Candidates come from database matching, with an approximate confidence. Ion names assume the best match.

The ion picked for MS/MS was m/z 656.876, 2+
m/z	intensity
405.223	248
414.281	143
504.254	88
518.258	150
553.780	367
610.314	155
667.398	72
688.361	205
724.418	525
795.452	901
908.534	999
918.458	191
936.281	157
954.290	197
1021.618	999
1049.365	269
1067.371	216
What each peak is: 908.53 -> y8, 1021.62 -> y9, 795.45 -> y7, 724.42 -> y6, 405.22 -> b3, 667.40 -> y5
Match: YQIIAGLIEHR
How sure: confident, 99%
Lower-ranked matches: none
Modifications: none
Backbone bonds with an ion: 5 of 10
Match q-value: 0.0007

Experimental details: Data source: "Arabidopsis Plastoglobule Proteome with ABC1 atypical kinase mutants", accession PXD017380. Species of origin: Arabidopsis thaliana. Experimental condition: strain: Col-0; time: 2.5 weeks growth; medium: soil, 16 hour photoperiod. Protease: trypsin. The measurements were made on Q Exactive.